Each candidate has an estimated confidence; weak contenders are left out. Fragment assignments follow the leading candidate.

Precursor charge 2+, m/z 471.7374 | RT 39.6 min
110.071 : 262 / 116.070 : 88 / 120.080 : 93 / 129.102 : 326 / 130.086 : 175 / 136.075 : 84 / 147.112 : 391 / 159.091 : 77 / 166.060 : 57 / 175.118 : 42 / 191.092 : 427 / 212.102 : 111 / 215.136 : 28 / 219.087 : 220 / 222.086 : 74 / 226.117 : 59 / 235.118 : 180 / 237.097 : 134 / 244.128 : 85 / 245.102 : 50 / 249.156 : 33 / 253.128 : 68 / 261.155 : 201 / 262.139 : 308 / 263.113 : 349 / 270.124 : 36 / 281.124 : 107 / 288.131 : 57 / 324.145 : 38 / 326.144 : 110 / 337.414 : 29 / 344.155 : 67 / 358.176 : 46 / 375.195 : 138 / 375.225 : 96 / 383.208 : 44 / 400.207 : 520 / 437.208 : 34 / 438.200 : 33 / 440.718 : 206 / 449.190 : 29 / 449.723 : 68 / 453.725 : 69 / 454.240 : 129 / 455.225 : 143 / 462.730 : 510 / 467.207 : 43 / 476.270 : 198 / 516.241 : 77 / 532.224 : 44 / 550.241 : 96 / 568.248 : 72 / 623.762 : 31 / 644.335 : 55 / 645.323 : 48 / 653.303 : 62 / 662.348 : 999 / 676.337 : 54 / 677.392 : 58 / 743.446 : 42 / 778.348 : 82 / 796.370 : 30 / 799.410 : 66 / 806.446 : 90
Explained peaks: y1 (147.112), y2 (262.139), y3 (375.225), y4 (476.270), y5 (662.348), y6 (799.410), y6++ (400.207), b2 (281.124), b3 (467.207), b4 (568.248), y1-H2O (129.102), y1-NH3 (130.086), y2-H2O (244.128), y5-H2O (644.335), y5-NH3 (645.323), b2-H2O (263.113), b3-H2O (449.190), b4-H2O (550.241), b6-H2O (778.348), a1 (116.070), a2 (253.128), parent-H2O++ (462.730), internal TL (215.136), internal HW (324.145), internal WTLD (516.241), Imm-H (110.071), Imm-W (159.091)
Possible identities: {"[Acetyl]-THWTLDK": "99%"}
Modifications: acetylation on the N-terminus
Chemical formula: C43H63N11O13
Calculated mass: 941.4607 Da
Error: -0.5 ppm
Observed mass: 941.460 Da
Order not shown by the fragments: none

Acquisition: Source organism: Homo sapiens. The proteins were cleaved with trypsin. The fragmentation method was HCD.